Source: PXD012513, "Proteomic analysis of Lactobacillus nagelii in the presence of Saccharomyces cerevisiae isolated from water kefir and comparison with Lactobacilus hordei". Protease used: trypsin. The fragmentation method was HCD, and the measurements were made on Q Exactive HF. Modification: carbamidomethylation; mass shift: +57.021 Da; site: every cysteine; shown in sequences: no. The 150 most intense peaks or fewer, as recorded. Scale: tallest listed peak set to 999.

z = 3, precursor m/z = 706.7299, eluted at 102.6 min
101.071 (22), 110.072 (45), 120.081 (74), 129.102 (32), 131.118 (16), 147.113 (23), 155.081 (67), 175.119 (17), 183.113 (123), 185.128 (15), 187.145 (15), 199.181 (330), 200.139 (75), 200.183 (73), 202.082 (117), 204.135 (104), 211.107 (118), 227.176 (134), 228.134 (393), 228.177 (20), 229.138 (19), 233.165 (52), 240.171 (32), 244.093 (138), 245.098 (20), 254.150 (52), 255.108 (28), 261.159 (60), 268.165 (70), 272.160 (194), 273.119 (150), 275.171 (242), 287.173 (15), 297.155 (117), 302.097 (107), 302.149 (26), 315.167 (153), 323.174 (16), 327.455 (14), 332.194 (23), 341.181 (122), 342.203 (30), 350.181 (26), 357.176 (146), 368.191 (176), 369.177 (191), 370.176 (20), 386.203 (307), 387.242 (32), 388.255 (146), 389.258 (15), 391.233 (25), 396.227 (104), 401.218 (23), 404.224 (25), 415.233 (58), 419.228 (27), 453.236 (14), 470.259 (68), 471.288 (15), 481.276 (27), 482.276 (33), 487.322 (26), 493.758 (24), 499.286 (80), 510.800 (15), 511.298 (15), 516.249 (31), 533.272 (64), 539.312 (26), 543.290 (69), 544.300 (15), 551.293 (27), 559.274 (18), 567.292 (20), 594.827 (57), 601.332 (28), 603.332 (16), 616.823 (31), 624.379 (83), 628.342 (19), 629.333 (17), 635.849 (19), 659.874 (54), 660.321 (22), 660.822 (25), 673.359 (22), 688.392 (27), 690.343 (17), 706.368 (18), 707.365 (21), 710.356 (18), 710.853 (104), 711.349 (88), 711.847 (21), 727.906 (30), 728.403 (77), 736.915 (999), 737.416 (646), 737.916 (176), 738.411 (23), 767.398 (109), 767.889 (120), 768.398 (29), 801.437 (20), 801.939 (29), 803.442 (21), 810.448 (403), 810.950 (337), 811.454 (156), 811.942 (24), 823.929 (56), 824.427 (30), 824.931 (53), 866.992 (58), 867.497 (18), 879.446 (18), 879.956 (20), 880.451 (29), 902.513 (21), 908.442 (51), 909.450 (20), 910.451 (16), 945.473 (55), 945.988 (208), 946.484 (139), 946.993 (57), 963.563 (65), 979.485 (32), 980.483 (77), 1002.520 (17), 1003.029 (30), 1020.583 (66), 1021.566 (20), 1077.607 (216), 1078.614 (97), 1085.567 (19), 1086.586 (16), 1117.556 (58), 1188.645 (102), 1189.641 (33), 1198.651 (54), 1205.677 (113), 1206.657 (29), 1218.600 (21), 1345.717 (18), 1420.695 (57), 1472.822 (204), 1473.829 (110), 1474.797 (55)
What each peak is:
y1+ +K	147.113
y2+ +G	204.135
y3+ +A	275.171
y4+ +I	388.255
y5+ +V	487.322
y6+ +H	624.379
y9+ +PLE	963.563
y10+ +G	1020.583
y10++	510.800
y11+ +G	1077.607
y11++	539.312
y12+ +Q	1205.677
y12++	603.332
y13++ +I	659.874
y14++ +G	688.392
y15+ +P	1472.822
y15++	736.915
y16++ +F	810.448
y17++ +I	866.992
y18++ +A	902.513
b2+ +IN	228.134
b3+ +S	315.167
b4+ +A	386.203
b5+ +I	499.286
y1-H2O+	129.102
y12-NH3+	1188.645
y12-NH3++	594.827
y15-H2O++	727.906
y15-NH3++	728.403
y16-H2O++	801.437
y16-NH3++	801.939
b2-NH3+	211.107
b3-H2O+	297.155
b4-H2O+	368.191
b4-NH3+	369.177
b5-H2O+	481.276
b6-H2O+	628.342
b6-NH3+	629.333
a2+	200.139
a3+	287.173
int(PG)	155.081
int(AI)	185.128
int(NS)	202.082
int(IF-CO)	233.165
int(SAI-H2O)	254.150
int(NSA-H2O)	255.108
int(IF)	261.159
int(PGI)	268.165
int(SAI)	272.160
int(NSA)	273.119
int(FPG)	302.149
int(AIF)	332.194
int(PGIQ)	396.227
int(IFPG)	415.233
int(SAIF)	419.228
Q immonium	101.071
H immonium	110.072
F immonium	120.081
b2+ M+1	229.138
y4+ M+1	389.258
y10++ M+1	511.298
y15++ M+1	737.416
y15++ M+2	737.916
y16++ M+1	810.950
y16++ M+2	811.454
y17++ M+1	867.497
y11+ M+1	1078.614
y12-NH3+ M+1	1189.641
y15+ M+1	1473.829
What it could be: {"INSAIFPGIQGGPLEHVIAGK": "65%", "INSAIFPGLQGGPLEHVIAGK": "35%"}
The I/L forms fit the peaks equally well.